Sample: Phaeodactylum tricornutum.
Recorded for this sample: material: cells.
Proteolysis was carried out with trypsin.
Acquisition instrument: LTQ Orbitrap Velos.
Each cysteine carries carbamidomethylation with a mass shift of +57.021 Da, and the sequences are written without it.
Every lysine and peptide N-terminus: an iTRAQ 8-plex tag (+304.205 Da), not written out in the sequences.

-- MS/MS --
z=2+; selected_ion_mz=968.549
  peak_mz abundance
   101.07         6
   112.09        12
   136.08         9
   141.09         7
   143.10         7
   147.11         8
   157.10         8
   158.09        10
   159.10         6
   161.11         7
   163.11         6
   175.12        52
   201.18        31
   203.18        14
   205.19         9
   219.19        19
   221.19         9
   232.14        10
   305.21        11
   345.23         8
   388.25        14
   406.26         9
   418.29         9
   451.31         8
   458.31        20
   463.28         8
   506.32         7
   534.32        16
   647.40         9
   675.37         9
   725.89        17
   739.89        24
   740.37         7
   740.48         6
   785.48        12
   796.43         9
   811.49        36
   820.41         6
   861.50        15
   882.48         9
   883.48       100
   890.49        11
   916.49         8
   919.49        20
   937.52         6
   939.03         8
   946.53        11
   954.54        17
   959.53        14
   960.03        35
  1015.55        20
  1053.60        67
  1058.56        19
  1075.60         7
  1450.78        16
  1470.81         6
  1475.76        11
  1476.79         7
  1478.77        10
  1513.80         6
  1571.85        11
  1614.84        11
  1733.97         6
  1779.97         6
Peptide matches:
  TGAIVDVPVGNELLGR plus a sodium ion in place of a proton (+21.982 Da), site not determined (fairly confident)
Measured neutral mass: 1935.083 Da
Peak annotations:
ion	m/z
b6	883.48
y10	1053.60
y1	175.12
precursor-NH3(2+)	960.03
y4	458.31
y9	954.54
b3	534.32
a12	1450.78
precursor-H2O(2+)	959.53
immonium R-NH3	112.09
tag ion	305.21
y1-NH3	158.09
y2	232.14
b12	1478.77
b4	647.40
b1	406.26
b2	463.28
y3	345.23
VG internal	157.10
a3	506.32
y9-NH3	937.52
y15-NH3	1513.80